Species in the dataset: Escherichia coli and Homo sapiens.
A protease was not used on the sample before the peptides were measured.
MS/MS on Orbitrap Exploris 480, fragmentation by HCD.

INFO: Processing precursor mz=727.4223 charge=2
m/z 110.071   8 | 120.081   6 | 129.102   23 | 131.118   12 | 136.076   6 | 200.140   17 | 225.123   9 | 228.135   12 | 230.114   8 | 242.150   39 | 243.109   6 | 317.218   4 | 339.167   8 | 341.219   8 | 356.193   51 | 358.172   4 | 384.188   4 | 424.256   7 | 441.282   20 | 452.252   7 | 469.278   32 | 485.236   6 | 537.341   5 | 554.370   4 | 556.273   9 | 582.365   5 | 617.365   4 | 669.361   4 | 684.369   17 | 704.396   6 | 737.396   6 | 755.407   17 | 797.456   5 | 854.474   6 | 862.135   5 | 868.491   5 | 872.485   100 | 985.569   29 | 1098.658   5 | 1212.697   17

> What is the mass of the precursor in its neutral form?
It comes to 1452.830 Da, via (m/z − 1.00728) × 2.

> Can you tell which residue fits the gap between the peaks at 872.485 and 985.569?
A residue mass of 113.084, that of leucine or isoleucine (L/I), matches the observed gap of 113.084.

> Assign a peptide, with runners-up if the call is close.
LQNIIPASTGAAKAV [0.99]

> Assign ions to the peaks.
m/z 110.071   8 [?] | 120.081   6 [?] | 129.102   23 [?] | 131.118   12 [?] | 136.076   6 [?] | 200.140   17 [internal AK] | 225.123   9 [b2-NH3] | 228.135   12 [internal NI] | 230.114   8 [internal TGA] | 242.150   39 [b2] | 243.109   6 [internal QN] | 317.218   4 [y3] | 339.167   8 [b3-NH3] | 341.219   8 [internal NII] | 356.193   51 [b3] | 358.172   4 [?] | 384.188   4 [?] | 424.256   7 [?] | 441.282   20 [a4] | 452.252   7 [b4-NH3] | 469.278   32 [b4] | 485.236   6 [internal PASTGA] | 537.341   5 [?] | 554.370   4 [a5] | 556.273   9 [?] | 582.365   5 [b5] | 617.365   4 [y7] | 669.361   4 [?] | 684.369   17 [?] | 704.396   6 [y8] | 737.396   6 [?] | 755.407   17 [?] | 797.456   5 [?] | 854.474   6 [y10-H2O] | 862.135   5 [?] | 868.491   5 [?] | 872.485   100 [y10] | 985.569   29 [y11] | 1098.658   5 [y12] | 1212.697   17 [y13]

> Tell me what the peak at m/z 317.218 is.
It is y3 at m/z 317.218: the last 3 residues (KAV), charge 1+.

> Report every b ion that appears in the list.
b2, b3, b4 and b5.

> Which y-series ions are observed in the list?
y3, y7, y8, y10, y11, y12 and y13.